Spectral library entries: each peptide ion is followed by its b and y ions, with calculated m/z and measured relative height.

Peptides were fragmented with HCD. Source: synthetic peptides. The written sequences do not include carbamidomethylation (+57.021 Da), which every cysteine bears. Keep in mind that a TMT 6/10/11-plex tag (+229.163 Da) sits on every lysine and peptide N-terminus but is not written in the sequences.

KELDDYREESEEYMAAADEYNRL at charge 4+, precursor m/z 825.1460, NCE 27
472.794 8 b4^2
530.308 33 b5^2
565.309 17 y4
661.330 33 b12^3
694.352 25 y5
715.684 67 b13^3
759.365 67 b14^3
783.044 100 b15^3
806.723 58 b16^3
809.379 42 y6
830.402 17 b17^3
868.744 17 b18^3
880.416 42 y7
951.453 33 y8
991.491 17 b12^2
1022.490 33 y9
1073.023 25 b13^2
1119.984 8 y18^2
1138.543 8 b14^2
1174.062 8 b15^2

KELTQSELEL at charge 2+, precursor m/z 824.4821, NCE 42
132.102 11 y1
261.145 3 y2
529.834 100 b5^2
573.350 83 b6^2
587.428 21 b1
637.871 81 b7^2
694.414 8 b8^2
716.471 23 b2
758.935 2 b9^2
829.555 13 b3
930.602 11 b4
1058.661 9 b5
1145.693 5 b6
1274.736 4 b7

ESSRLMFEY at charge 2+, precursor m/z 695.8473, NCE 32
182.081 12 y1
311.124 4 y2
345.193 20 b4^2
359.213 16 b1
401.735 7 b5^2
446.245 5 b2
458.192 5 y3
467.255 15 b6^2
533.277 5 b3
540.789 19 b7^2
605.310 100 b8^2
689.378 5 b4
858.418 3 y6
933.503 6 b6
945.450 7 y7
1032.482 31 y8
1080.571 3 b7
1209.614 3 b8

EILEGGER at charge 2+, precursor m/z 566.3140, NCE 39
175.119 100 y1
304.162 4 y2
359.213 73 b1
361.183 3 y3
418.204 83 y4
472.297 55 b2
547.247 13 y5
585.381 52 b3
660.331 18 y6
714.424 41 b4
771.445 15 b5
773.415 31 y7
828.466 21 b6
957.509 17 b7

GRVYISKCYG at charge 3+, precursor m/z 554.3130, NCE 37
222.150 29 b2^2
239.103 12 y2
353.216 9 b4^2
399.133 15 y3
443.293 6 b2
453.274 6 b6^2
631.903 6 b7^2
705.424 8 b4
756.391 29 y4
818.509 13 b5
843.423 100 y5
905.541 19 b6
956.507 30 y6
1119.571 18 y7
1218.639 9 y8